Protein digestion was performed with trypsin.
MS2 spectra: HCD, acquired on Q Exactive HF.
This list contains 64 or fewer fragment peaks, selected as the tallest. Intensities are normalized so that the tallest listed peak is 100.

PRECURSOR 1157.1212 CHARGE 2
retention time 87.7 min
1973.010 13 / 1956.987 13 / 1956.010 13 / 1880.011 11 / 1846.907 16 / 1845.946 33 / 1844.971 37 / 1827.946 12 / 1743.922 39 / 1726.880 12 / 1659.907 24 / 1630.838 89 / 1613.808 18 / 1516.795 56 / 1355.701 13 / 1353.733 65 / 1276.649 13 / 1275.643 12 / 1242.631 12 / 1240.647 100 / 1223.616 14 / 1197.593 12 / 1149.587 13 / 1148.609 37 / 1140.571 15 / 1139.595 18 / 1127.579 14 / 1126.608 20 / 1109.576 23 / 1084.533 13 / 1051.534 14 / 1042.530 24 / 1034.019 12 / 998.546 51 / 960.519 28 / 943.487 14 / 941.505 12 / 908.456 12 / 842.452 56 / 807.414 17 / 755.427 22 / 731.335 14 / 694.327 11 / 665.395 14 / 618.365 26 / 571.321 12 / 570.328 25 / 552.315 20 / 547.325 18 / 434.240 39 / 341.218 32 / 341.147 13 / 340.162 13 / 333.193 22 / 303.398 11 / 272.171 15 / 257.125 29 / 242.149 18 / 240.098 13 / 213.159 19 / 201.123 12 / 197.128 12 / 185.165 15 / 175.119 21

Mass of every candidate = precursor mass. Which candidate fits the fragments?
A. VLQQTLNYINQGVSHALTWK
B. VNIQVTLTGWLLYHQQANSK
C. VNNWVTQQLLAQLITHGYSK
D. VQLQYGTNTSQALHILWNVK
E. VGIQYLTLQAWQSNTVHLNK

Chosen: A (VLQQTLNYINQGVSHALTWK). Matched fragment ions of the b and y series: 20 for A, 0 for B, 0 for C, 3 for D and 0 for E.

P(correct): 99%
Identified fragments: 333.193: y2 | 434.240: y3 | 547.325: y4 | 618.365: y5 | 755.427: y6 | 842.452: y7 | 998.546: y9 | 1126.608: y10 | 1240.647: y11 | 1353.733: y12 | 1516.795: y13 | 1630.838: y14 | 1743.922: y15 | 1844.971: y16 | 1973.010: y17 | 213.159: b2 | 341.218: b3 | 570.328: b5 | 960.519: b8 | 1880.011: b17 | 1109.576: y10-NH3 | 1223.616: y11-NH3 | 1613.808: y14-NH3 | 807.414: y14-NH3^2 | 1726.880: y15-NH3 | 1827.946: y16-NH3 | 1956.010: y17-NH3 | 1042.530: y18-NH3^2 | 552.315: b5-H2O | 665.395: b6-H2O | 943.487: b8-NH3 | 1355.701: b12-NH3 | 185.165: a2 | 1148.609: precursor-NH3^2 | 242.149: internal-LQ | 257.125: internal-QQ